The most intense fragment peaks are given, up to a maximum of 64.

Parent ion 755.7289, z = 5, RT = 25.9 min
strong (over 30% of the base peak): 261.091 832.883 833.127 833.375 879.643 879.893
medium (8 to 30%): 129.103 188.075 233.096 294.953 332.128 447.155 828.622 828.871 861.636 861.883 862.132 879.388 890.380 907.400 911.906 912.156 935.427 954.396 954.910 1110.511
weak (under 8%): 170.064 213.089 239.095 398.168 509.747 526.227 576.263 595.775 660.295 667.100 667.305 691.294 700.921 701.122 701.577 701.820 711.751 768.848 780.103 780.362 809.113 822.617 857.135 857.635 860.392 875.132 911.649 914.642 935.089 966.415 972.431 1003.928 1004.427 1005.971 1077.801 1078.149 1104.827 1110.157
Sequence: MEADPDGQQPEKAENKVENETDEGDKAQDGENEK
Estimated confidence: 0.90
Mods: none; Calculated monoisotopic mass: 3773.6082 Da; Cleavages seen: 13 of 33; Organism: Homo sapiens; Residues the ladder does not order: M1-E2, D6-Q9, P10-K16, E18-D22, G24-D25, A27-Q28, G30-K34
Annotated peaks: 129.103 y1-H2O+, 233.096 a2+, 261.091 b2+, 332.128 b3+, 398.168 PDGQ internal, 447.155 b4+, 509.747 y9++, 526.227 PDGQQ internal, 576.263 y5+, 595.775 y11++, 660.295 y12++, 691.294 y6+, 890.380 y8+, 935.089 y25+++, 935.427 y25+++ isotope, 954.396 y17++, 1003.928 y18++, 1077.801 y29+++, 1110.157 y30+++

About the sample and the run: The material is from Homo sapiens. Protein cleavage by trypsin. For these spectra the fragmentation method was HCD.